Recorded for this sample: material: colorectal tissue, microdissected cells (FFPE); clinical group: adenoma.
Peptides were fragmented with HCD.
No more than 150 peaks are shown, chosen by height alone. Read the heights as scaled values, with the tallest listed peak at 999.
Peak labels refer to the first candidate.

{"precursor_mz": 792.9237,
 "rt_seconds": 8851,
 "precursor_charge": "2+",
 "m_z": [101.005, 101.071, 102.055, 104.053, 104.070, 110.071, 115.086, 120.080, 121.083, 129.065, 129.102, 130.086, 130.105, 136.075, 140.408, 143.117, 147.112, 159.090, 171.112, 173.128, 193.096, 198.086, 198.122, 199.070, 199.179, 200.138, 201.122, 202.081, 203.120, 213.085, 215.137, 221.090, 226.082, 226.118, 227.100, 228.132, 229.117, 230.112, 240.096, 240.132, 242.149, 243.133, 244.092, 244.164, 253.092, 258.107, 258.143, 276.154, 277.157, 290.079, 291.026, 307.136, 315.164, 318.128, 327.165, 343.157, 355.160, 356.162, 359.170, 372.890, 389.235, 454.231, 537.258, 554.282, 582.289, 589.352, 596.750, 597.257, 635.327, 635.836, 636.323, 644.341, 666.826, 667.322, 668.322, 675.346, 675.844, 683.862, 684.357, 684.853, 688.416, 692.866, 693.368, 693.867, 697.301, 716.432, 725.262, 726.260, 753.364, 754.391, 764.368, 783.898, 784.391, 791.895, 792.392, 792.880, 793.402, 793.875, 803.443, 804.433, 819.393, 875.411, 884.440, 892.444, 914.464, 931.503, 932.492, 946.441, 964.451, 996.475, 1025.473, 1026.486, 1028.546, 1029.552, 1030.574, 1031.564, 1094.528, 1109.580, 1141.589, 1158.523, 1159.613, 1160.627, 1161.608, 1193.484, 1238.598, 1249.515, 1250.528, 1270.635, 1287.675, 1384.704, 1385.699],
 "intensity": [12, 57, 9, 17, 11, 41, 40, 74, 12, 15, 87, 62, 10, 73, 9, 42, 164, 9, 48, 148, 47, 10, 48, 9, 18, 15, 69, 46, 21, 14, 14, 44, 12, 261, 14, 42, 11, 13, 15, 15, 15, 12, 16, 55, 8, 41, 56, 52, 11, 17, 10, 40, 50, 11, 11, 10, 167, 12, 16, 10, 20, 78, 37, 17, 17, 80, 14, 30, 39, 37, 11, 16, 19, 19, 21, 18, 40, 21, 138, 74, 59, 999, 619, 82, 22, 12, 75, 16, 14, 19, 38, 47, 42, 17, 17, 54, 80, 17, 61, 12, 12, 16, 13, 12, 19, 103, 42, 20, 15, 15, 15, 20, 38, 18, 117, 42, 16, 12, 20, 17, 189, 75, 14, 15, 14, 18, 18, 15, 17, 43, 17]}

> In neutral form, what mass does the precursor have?
1583.833 Da = 2 × (m/z − 1.00728).

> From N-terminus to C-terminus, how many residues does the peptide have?
14 residues in total.

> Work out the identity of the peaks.
y1: 147.112
y2: 276.154
y3: 389.235
y5: 589.352
y6: 688.416
y7: 803.443
y8: 931.503
y9: 1030.574
y10: 1159.613
y11: 1287.675
y11++: 644.341
y12++: 692.866
b2: 201.122
y1-H2O: 129.102
y1-NH3: 130.086
y2-H2O: 258.143
y11-NH3: 1270.635
y12-H2O++: 683.862
y12-NH3++: 684.357
b5-H2O: 537.258
a2: 173.128
internal PQ-CO: 198.122
internal VQ-CO: 200.138
internal LE-CO: 215.137
internal PQ: 226.118
internal VQ: 228.132
internal EV: 229.117
internal QE-CO: 230.112
internal QE-H2O: 240.096
internal LE: 243.133
internal QD: 244.092
internal QE: 258.107
internal VQD: 343.157
internal PQE: 355.160
internal PQEVQ: 582.289
Q immonium: 101.071
E immonium: 102.055
y1-H2O isotope: 130.105
y2 isotope: 277.157
internal PQE isotope: 356.162
y12-NH3++ isotope: 684.853
y12++ isotope: 693.368
y12++ 2nd isotope: 693.867

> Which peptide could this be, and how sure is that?
SLPQEVQDVSLLEK
Confidence: 99%
Other candidates: none found

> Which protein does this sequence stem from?
Regulation of nuclear pre-mRNA domain-containing protein 1B (RPRD1B, Q9NQG5), residues 203 to 216.

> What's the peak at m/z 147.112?
The identity of the m/z 147.112 peak is y1: the last residue (K), charge 1+.

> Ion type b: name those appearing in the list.
b2.

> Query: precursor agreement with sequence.
Theory gives m/z 792.9276; the error is then -4.9 ppm.